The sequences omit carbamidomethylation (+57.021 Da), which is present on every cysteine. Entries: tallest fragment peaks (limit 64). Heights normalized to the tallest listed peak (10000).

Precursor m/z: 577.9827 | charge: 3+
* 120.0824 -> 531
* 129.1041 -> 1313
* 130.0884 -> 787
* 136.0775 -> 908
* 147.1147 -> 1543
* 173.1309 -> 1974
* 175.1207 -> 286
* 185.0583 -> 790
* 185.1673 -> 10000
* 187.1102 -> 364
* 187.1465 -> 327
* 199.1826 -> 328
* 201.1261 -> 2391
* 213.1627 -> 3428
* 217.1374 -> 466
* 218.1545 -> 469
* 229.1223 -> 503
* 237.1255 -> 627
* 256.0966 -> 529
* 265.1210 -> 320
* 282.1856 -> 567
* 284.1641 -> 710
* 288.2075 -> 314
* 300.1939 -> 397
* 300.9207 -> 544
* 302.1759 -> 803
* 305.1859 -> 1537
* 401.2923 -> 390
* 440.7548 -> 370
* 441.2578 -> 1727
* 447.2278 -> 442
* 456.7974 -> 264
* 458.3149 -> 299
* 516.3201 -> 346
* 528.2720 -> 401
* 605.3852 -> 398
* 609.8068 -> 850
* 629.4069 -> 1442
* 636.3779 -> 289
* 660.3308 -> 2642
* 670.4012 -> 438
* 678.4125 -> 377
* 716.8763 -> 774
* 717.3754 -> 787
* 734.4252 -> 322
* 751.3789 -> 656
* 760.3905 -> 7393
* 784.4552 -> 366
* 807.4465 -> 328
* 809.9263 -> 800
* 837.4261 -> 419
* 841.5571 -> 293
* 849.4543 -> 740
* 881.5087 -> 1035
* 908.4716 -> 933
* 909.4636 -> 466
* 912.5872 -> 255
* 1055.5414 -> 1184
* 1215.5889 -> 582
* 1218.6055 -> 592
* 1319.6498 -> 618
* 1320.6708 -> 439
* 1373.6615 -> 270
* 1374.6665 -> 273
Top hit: LVSLTYFANRFDSAK (high, 99%)
Formula: C80H122N20O23 | Matched intensity: 71% | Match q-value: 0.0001 | Protein: Pur operon repressor (purR, A0AAW9K063) | Organism: Carnobacterium maltaromaticum
Marked peaks:
mz,ion
120.0824,immonium F
129.1041,y1-H2O
130.0884,y1-NH3
136.0775,immonium Y
147.1147,y1
185.1673,a2
187.1102,int(VS)
201.1261,y2-NH3
213.1627,b2
218.1545,y2
237.1255,int(TY-CO)
265.1210,int(TY)
282.1856,b3-H2O
284.1641,int(SLT-H2O)
300.1939,b3
302.1759,int(SLT)
305.1859,y3
528.2720,y9^2
609.8068,y10^2
660.3308,y11^2
716.8763,y12^2
717.3754,y12^2 13C
751.3789,y13-H2O^2
760.3905,y13^2
809.9263,y14^2
837.4261,y7
908.4716,y8
1055.5414,y9
1218.6055,y10
1319.6498,y11

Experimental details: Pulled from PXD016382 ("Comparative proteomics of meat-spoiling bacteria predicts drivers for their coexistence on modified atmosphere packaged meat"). Conditions of this sample: material: bacterial cells; medium: meat simulation medium; time: exponential growth phase. Peptides were produced with trypsin as the protease. Instrument used: Q Exactive HF-X. Fragmentation used: HCD.